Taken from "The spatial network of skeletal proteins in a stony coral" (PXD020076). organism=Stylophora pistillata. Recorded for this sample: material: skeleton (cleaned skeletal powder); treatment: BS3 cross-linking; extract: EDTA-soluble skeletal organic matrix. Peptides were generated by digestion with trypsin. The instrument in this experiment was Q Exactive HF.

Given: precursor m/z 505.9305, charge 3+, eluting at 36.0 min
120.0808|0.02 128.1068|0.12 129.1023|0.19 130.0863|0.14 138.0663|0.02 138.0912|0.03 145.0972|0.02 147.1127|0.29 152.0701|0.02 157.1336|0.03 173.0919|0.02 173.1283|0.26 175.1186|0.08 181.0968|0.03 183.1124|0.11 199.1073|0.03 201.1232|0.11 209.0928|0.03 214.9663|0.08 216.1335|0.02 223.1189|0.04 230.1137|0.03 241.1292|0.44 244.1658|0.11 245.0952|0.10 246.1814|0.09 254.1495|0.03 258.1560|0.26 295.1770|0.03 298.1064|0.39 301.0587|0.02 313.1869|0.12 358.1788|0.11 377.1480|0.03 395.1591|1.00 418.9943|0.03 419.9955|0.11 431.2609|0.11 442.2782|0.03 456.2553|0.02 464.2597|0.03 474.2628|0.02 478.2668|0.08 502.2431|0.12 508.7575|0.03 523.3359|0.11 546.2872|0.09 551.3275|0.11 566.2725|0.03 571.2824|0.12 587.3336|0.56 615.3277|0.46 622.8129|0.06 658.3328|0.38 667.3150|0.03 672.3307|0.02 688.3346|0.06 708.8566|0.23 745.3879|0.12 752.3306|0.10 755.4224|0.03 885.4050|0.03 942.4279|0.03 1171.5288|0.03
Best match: VTAIDRDAGAN[+0.9840]GQVK (98%)
Modifications: deamidation on N11
Formula: C62H106N20O24
Calculated mass: 1514.7689 Da
Mass error: +0.5 ppm
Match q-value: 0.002
Stretches of unproven order: R6-D7, A8-A10, G12-Q13
Fragment matches: {"y1-18": 129.1023, "y1-17": 130.0863, "y1": 147.1127, "a2": 173.1283, "b2-18": 183.1124, "b2": 201.1232, "y4^2": 216.1335, "a3": 244.1658, "y2": 246.1814, "b3-18": 254.1495, "y4": 431.2609, "internal-AIDR": 456.2553, "y10^2": 508.7575, "y5": 546.2872, "y11^2": 566.2725, "y12^2": 622.8129, "y13^2": 658.3328, "y14^2": 708.8566, "y8": 745.3879}